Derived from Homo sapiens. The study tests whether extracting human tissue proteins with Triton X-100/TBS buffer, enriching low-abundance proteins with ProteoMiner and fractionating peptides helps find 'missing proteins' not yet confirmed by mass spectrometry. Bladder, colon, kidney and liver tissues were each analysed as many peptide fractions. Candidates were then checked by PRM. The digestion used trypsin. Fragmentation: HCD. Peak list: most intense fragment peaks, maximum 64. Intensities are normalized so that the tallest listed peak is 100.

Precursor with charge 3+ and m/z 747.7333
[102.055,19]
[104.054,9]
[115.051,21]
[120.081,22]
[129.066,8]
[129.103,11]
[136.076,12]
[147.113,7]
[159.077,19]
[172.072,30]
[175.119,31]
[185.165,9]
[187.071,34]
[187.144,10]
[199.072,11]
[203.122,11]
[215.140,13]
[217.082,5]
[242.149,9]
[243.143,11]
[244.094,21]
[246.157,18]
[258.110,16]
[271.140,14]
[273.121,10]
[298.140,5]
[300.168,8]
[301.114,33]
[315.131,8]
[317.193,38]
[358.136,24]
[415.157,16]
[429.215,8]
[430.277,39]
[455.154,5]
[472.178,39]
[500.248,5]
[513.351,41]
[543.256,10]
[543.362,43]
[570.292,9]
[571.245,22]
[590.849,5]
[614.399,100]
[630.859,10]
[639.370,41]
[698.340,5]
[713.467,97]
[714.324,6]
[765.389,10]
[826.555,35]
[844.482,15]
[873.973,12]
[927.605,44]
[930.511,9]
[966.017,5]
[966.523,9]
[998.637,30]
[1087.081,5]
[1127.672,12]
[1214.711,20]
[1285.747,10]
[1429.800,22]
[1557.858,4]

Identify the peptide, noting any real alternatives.
[Carbamyl]-AGEGGGVIQGSASEATLVALLAAR
Posterior probability: 99%

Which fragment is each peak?
614.40	y6
713.47	y7
927.61	y9
543.36	y5
430.28	y4
472.18	b6
317.19	y3
826.56	y8
187.07	internal GE
301.11	b3
175.12	y1
998.64	y10
172.07	b2
358.14	b4
571.25	b7
1429.80	y15
115.05	b1
244.09	internal GEG
1214.71	y12
159.08	internal SA
102.06	E immonium
246.16	y2
415.16	b5
271.14	internal GGGV
215.14	internal TL
1127.67	y11
199.07	internal SE-H2O
1285.75	y13
273.12	a3
187.14	internal TL-CO
543.26	a7
242.15	internal IQ
300.17	y3-NH3
217.08	internal SE
1557.86	y16

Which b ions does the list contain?
b1, b2, b3, b4, b5, b6 and b7.

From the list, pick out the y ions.
y1, y2, y3, y4, y5, y6, y7, y8, y9, y10, y11, y12, y13, y15 and y16.